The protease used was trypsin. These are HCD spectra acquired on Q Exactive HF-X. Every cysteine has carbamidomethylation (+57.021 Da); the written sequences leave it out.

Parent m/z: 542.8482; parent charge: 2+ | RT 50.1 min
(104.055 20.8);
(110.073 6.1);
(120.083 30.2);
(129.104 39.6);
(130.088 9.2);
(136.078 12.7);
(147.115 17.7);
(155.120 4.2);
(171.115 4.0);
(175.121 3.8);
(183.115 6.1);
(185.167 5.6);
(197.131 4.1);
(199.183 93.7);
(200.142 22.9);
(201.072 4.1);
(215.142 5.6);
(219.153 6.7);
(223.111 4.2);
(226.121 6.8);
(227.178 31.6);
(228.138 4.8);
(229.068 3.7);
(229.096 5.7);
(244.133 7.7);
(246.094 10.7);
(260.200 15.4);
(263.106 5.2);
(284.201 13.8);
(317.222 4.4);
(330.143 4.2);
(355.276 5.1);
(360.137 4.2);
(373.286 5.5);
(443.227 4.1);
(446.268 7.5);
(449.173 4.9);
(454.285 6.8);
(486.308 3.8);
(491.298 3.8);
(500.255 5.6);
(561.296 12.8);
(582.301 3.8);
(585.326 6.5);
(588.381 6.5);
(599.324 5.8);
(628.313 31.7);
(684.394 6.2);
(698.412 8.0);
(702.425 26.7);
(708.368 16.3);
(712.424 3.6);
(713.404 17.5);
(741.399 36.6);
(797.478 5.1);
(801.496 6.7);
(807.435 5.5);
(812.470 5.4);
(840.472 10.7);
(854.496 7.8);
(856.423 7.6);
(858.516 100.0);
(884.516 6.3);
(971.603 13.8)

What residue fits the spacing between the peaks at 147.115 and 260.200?
Observed difference: 113.085. Matching residue: leucine or isoleucine (L/I). Residue mass: 113.084.

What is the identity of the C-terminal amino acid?
It is lysine (K).

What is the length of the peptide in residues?
It contains 10 residues.

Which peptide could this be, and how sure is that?
LLGVNSQLLK (high, 99%)

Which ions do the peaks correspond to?
y1 147.115, y2 260.200, y3 373.286, y5 588.381, y6 702.425, y7 801.496, y8 858.516, y9 971.603, y9^2+ 486.308, b2 227.178, b3 284.201, y1-18 129.104, y1-17 130.088, y3-18 355.276, a2 199.183, int(LG) 171.115, int(NSQ) 330.143
Likely co-fragmented peptide: MNNMSYSVLMHGLK, 3+, precursor 542.27. Ions: b2 246.094, y3 317.222, b3 360.137, y4 454.285, y5 585.326, y6 698.412, y7 797.478, y8 884.516